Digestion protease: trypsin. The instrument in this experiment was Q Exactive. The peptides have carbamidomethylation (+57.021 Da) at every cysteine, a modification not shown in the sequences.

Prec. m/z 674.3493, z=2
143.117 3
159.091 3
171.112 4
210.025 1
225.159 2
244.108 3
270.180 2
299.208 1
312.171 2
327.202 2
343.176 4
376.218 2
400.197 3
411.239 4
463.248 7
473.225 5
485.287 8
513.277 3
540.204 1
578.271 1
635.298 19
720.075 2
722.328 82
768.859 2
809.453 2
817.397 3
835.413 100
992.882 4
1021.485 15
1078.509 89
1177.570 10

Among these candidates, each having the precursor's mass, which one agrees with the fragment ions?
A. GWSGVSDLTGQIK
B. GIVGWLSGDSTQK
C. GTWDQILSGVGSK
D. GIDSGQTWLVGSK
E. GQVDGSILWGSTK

B: GIVGWLSGDSTQK.

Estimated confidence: 0.99
What each peak is: {"y3": 376.218, "y4": 463.248, "y5": 578.271, "y6": 635.298, "y7": 722.328, "y8": 835.413, "y9": 1021.485, "y10": 1078.509, "y11": 1177.570, "b2": 171.112, "b3": 270.180, "b4": 327.202, "b5": 513.277, "y8-H2O": 817.397, "a2": 143.117, "a4": 299.208, "a5": 485.287, "int GW": 244.108, "int VGW": 343.176, "imm. W": 159.091}